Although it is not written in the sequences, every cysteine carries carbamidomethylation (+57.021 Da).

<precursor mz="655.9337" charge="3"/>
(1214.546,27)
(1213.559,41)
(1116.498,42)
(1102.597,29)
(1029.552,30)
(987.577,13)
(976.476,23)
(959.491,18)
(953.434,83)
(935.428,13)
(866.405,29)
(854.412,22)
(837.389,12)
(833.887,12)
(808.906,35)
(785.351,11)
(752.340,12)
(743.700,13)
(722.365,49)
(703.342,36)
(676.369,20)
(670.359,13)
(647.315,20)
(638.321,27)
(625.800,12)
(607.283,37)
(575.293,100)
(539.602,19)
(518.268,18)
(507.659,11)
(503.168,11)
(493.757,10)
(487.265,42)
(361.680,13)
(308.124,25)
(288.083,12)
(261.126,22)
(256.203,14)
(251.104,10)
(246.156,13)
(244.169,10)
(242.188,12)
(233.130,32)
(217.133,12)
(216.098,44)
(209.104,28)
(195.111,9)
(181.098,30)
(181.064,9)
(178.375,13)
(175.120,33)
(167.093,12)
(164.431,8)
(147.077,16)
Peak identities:
mz,ion
175.120,y1 +R
246.156,y2 +A
518.268,y5 +GNT
575.293,y6 +G
722.365,y7 +F
361.680,y7(2+)
837.389,y8 +D
216.098,b2 +SQ
503.168,b5 +DGD
288.083,internal-DGD
Proposed peptide: SQDGDYFGSGDDFGGNTAR
Confidence: fairly confident
Molecular formula: C81H112N24O34; Theoretical neutral mass: 1964.7773 Da; Share of listed intensity explained: 24%; Backbone bonds with an ion: 8 of 18

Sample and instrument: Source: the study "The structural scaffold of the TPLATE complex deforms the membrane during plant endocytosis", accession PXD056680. The biological source of the sample is Arabidopsis thaliana. The digestion used trypsin.